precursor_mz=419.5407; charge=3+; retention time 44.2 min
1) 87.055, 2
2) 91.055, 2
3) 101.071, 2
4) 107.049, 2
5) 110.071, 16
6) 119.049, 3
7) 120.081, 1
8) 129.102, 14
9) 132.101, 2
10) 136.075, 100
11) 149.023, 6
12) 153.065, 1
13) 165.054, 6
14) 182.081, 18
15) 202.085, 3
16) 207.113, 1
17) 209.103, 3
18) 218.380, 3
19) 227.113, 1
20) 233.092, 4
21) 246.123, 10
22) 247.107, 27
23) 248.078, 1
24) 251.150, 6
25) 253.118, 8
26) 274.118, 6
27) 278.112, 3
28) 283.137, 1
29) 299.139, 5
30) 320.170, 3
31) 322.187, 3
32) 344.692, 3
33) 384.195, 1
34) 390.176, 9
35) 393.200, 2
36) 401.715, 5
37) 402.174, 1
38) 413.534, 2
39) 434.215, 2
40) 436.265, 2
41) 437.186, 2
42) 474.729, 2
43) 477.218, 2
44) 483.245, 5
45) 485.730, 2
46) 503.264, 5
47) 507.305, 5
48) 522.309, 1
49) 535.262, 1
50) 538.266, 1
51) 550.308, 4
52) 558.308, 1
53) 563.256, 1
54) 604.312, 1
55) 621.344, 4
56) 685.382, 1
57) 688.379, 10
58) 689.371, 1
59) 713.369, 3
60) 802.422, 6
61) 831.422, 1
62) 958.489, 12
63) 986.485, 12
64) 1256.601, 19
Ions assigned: y(1) +Y = 182.081 | y(2) +A = 253.118 | y(3) +H = 390.176 | y(4) +I = 503.264 | y(6) +GK = 688.379 | y(6)++ = 344.692 | y(7) +N = 802.422 | y(7)++ = 401.715 | y(8)++ +Y = 483.245 | b(7)++ = 434.215 | b(9)++ +HA = 538.266 | y(7)-NH3++ = 393.200 | y(8)-NH3++ = 474.729 | b(2)-H2O = 274.118 | b(3)-H2O = 437.186 | b(8)-H2O = 986.485 | a(1) = 101.071 | prec-H2O+++ = 413.534 | prec = 1256.601 | internal HA = 209.103 | internal IH = 251.150 | internal YN = 278.112 | internal IHA = 322.187 | internal GKIH = 436.265 | N immonium = 87.055 | H immonium = 110.071 | Y immonium = 136.075
Peptide candidates:
#1 QYYNGKIHAY [almost certain]
Modified residues: none; Elemental formula: C59H81N15O16; Calculated monoisotopic mass: 1255.5986 Da; Mass error: +1.3 ppm; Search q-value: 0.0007; Neutral mass: 1255.600 Da

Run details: The biological source of the sample is Homo sapiens. Enzyme field: none; sample not digested. These spectra were measured on orbitrap.